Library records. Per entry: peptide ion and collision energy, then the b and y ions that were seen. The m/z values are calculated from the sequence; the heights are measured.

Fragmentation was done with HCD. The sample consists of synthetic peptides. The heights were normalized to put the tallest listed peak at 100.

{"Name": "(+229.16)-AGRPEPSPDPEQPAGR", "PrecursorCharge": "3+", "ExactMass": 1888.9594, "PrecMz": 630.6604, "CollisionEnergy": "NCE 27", "mz": [370.716,462.759,528.289,568.799,681.846,745.875,754.384,1150.549], "abundance": [15,3,3,100,9,6,47,6], "assignment": ["b5++","b7++","y5","b9++","b11++","b12++","y7","y11"]}

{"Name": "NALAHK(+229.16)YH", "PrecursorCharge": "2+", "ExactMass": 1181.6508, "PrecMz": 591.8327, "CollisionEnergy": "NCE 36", "mz": [156.077,186.087,299.171,319.140,370.208,407.232,432.766,499.293,514.298,676.398,813.457,884.494,1027.589], "abundance": [100,11,11,10,4,6,6,5,8,10,7,6,7], "assignment": ["y1","b2","b3","y2","b4","y4++","b6++","y6++","b7++","y3","y4","y5","b7"]}

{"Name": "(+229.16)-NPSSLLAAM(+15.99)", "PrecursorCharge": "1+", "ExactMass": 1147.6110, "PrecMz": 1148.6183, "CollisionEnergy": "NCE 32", "mz": [166.053,237.090,308.127,344.213,421.212,441.266,528.298,615.330,728.414,805.412,841.498,912.535,983.572], "abundance": [1,2,1,55,2,4,16,49,89,7,100,84,43], "assignment": ["y1","y2","y3","b1","y4","b2","b3","b4","b5","y8","b6","b7","b8"]}

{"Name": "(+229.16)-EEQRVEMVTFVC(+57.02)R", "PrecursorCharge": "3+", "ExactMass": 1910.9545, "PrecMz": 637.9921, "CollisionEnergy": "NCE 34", "mz": [175.119,335.150,359.213,386.711,434.218,488.255,500.767,615.821,666.345,682.334,712.860,739.879,777.382,781.403,789.413,869.429,912.443,1041.486,1140.554], "abundance": [100,9,25,40,11,51,32,27,42,43,59,59,12,22,40,16,19,18,13], "assignment": ["y1","y2","b1","b4++","y3","b2","b6++","b8++","b9++","y5","y11++","b10++","y12++","y6","b11++","b12++","y7","y8","y9"]}

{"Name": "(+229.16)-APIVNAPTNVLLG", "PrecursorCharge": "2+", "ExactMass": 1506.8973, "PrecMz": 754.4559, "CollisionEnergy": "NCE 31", "mz": [189.123,301.207,302.207,511.344,610.413,724.456,795.493,993.593,1107.636,1206.704,1207.704,1319.788], "abundance": [4,5,2,11,19,26,100,5,12,11,5,4], "assignment": ["y2","b1","y3","b3","b4","b5","b6","b8","b9","b10","y12","b11"]}

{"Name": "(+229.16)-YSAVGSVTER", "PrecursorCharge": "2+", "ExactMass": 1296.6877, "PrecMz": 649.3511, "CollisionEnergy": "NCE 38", "mz": [175.119,304.162,393.234,405.209,480.266,551.303,591.310,648.331,650.371,707.393,747.400,794.425,818.437,893.493,905.469,994.541,1123.583], "abundance": [100,6,30,6,19,32,4,19,32,18,10,34,12,14,29,6,12], "assignment": ["y1","y2","b1","y3","b2","b3","y5","y6","b4","b5","y7","b6","y8","b7","y9","b8","b9"]}

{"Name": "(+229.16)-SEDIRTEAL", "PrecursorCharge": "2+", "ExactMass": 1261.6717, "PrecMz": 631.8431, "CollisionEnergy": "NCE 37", "mz": [132.102,203.139,317.202,415.732,446.245,466.256,530.777,561.272,566.296,589.330,674.356,702.414,817.441,946.484], "abundance": [5,5,5,10,7,2,13,100,5,17,8,75,3,2], "assignment": ["y1","y2","b1","b5++","b2","b6++","b7++","b3","b8++","y5","b4","y6","y7","y8"]}

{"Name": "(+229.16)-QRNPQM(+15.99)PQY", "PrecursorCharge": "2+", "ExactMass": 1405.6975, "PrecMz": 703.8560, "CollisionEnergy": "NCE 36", "mz": [182.081,310.140,358.229,363.216,407.193,427.246,500.763,514.330,549.290,554.228,613.319,628.373,725.426,853.484,1000.520,1049.483], "abundance": [4,15,18,16,100,92,40,25,7,4,28,43,11,61,28,3], "assignment": ["y1","y2","b1","b4++","y3","b5++","b6++","b2","b7++","y4","b8++","b3","b4","b5","b6","y8"]}